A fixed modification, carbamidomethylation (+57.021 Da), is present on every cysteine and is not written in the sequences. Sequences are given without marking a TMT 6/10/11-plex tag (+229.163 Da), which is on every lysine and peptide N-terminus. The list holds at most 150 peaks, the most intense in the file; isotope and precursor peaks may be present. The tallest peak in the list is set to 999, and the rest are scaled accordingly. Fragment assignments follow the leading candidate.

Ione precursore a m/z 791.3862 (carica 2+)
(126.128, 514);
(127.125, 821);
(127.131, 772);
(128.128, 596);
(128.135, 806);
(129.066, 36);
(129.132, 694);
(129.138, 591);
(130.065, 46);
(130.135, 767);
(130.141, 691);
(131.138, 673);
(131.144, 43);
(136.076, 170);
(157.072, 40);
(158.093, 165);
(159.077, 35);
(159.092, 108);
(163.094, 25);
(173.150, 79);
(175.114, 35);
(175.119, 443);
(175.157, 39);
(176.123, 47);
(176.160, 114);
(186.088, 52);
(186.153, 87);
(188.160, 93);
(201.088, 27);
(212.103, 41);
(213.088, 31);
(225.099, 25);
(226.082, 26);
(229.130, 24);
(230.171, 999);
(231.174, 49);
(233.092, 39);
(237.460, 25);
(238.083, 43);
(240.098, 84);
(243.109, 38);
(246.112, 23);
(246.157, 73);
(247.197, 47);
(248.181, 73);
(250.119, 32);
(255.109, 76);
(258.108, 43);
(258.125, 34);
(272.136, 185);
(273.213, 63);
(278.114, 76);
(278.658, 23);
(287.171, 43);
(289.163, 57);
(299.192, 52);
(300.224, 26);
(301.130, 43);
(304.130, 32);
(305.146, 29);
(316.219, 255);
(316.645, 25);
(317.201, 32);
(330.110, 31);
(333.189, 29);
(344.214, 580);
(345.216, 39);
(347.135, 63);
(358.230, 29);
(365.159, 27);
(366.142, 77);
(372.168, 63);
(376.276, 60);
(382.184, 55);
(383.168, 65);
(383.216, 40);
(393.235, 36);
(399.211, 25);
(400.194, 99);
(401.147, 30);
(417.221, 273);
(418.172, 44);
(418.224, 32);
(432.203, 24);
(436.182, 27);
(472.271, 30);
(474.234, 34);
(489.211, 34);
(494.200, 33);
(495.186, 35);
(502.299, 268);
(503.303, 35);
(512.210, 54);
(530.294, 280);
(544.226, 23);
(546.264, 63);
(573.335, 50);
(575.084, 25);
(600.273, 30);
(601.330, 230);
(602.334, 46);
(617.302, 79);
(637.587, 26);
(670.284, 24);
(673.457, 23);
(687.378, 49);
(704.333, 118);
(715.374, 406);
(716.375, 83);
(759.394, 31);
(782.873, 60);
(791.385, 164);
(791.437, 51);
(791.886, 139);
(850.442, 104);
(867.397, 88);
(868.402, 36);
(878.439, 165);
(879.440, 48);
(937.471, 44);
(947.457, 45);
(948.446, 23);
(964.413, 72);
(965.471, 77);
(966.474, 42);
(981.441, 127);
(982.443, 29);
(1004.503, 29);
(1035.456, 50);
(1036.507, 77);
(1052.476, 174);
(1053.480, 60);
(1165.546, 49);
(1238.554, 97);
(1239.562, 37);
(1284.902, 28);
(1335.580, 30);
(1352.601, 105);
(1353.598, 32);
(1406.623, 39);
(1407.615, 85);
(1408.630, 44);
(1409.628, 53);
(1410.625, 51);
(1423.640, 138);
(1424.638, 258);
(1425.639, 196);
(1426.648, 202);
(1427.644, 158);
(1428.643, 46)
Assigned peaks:
- tag reporter, 126.128
- tag reporter, 127.125
- tag reporter, 127.131
- tag reporter, 128.128
- tag reporter, 128.135
- tag reporter, 129.132
- tag reporter, 129.138
- tag reporter, 130.135
- tag reporter, 130.141
- tag reporter, 131.138
- tag reporter, 131.144
- immonium Y, 136.076
- y1-NH3, 158.093
- internal-SA, 159.077
- immonium W, 159.092
- y1, 175.119
- y1 iso1, 176.123
- internal-AN, 186.088
- internal-AE, 201.088
- intact tag, 230.171
- intact tag iso1, 231.174
- internal-EQ-H2O, 240.098
- internal-QN, 243.109
- internal-NY-CO, 250.119
- internal-EQ, 258.108
- internal-WA, 258.125
- y2-NH3, 272.136
- internal-NY, 278.114
- y2, 289.163
- a1, 316.219
- b1, 344.214
- b1 iso1, 345.216
- internal-WAN, 372.168
- y3-H2O, 399.211
- y3-NH3, 400.194
- y3, 417.221
- y3 iso1, 418.224
- internal-ANYS, 436.182
- a2, 502.299
- a2 iso1, 503.303
- b2, 530.294
- y4, 546.264
- a3, 573.335
- y5-NH3, 600.273
- b3, 601.330
- b3 iso1, 602.334
- y5, 617.302
- a4, 687.378
- y6, 704.333
- b4, 715.374
- b4 iso1, 716.375
- parent-NH3++, 782.873
- parent++, 791.385
- parent++ iso1, 791.886
- a5, 850.442
- y7, 867.397
- y7 iso1, 868.402
- b5, 878.439
- b5 iso1, 879.440
- a6, 937.471
- b6-H2O, 947.457
- b6-NH3, 948.446
- y8-NH3, 964.413
- b6, 965.471
- b6 iso1, 966.474
- y8, 981.441
- y8 iso1, 982.443
- y9-NH3, 1035.456
- b7, 1036.507
- y9, 1052.476
- y9 iso1, 1053.480
- b8, 1165.546
- y10, 1238.554
- y10 iso1, 1239.562
Assignment: NWANYSAEQNR (prob. 0.99)
Chemical formula: C65[13C]4H101N20[15N]O22
Precursor error: +2.8 ppm
Share of listed intensity explained: 78%
Cleavages seen: 10 of 10
Taxon: Mus musculus
Measured neutral mass: 1580.758 Da
Residues whose order the peaks leave open: none

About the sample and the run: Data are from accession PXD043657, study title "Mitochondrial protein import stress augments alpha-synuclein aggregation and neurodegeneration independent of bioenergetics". Derived from Mus musculus. Recorded for this sample: material: spinal cord, Triton X-100 insoluble fraction; extract: 0.5% Triton X-100 insoluble fraction. Proteins were digested with trypsin. The instrument was Orbitrap Fusion Lumos.